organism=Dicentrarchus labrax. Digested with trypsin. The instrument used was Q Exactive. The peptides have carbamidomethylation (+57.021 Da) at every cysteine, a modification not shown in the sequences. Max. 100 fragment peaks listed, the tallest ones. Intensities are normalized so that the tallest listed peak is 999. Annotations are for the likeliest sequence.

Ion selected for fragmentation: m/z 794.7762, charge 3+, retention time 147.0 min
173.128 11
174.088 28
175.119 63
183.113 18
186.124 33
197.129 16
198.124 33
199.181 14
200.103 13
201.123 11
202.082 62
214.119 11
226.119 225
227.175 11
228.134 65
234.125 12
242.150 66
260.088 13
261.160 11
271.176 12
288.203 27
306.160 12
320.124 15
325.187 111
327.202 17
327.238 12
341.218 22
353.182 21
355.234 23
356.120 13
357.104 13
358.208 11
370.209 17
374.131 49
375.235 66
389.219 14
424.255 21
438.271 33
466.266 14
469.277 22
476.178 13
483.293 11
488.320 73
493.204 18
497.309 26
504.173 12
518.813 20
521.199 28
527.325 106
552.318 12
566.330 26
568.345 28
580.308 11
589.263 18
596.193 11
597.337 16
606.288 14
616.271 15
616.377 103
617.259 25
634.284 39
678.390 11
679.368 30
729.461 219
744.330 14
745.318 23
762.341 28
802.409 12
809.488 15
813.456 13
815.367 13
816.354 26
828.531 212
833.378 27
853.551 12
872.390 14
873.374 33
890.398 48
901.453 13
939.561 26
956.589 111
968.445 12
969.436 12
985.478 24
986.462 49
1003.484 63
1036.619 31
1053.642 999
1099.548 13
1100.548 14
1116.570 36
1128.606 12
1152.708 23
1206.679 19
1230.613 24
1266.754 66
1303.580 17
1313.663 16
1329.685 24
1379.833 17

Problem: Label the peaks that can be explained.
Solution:
  173.13 int(IS-CO)
  174.09 a2
  175.12 y1
  183.11 int(IS-H2O)
  186.12 int(NV-CO)
  197.13 int(VP)
  198.12 int(PQ-CO)
  199.18 int(LL-CO)
  200.10 int(QA)
  201.12 int(IS)
  202.08 b2
  214.12 int(NV)
  226.12 int(PQ)
  227.18 int(LL)
  228.13 int(LN)
  242.15 int(LQ)
  260.09 int(SGD)
  261.16 int(FL)
  271.18 y2-NH3
  288.20 y2
  320.12 int(GDF)
  325.19 int(VPQ)
  327.20 int(LNV)
  341.22 int(LLN)
  355.23 int(LQI)
  356.12 b4-H2O
  357.10 b4-NH3
  358.21 y3-NH3
  370.21 int(LQAG)
  374.13 b4
  375.24 y3
  389.22 int(FLQ)
  424.26 int(LNVP)
  438.27 int(PQVL)
  469.28 int(QVLQ)
  488.32 y4
  493.20 a5
  504.17 b5-NH3
  518.81 y9-NH3²⁺
  521.20 b5
  527.33 y9²⁺
  566.33 int(PQVLQ)
  568.35 y10-NH3²⁺
  606.29 a6
  616.27 b6-H2O
  616.38 y5
  617.26 b6-NH3
  634.28 b6
  729.46 y6
  744.33 b7-H2O
  745.32 b7-NH3
  762.34 b7
  815.37 b8-H2O
  816.35 b8-NH3
  828.53 y7
  833.38 b8
  872.39 b9-H2O
  873.37 b9-NH3
  890.40 b9
  939.56 y8-NH3
  956.59 y8
  985.48 b10-H2O
  986.46 b10-NH3
  1003.48 b10
  1036.62 y9-NH3
  1053.64 y9
  1099.55 b11-NH3
  1100.55 b11-NH3 isotope
  1116.57 b11
  1152.71 y10
  1230.61 b12
  1266.75 y11
  1329.69 b13
  1379.83 y12

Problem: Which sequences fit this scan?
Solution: NSGDFLQAGLLNVPQVLQISIR (near certain, 99%)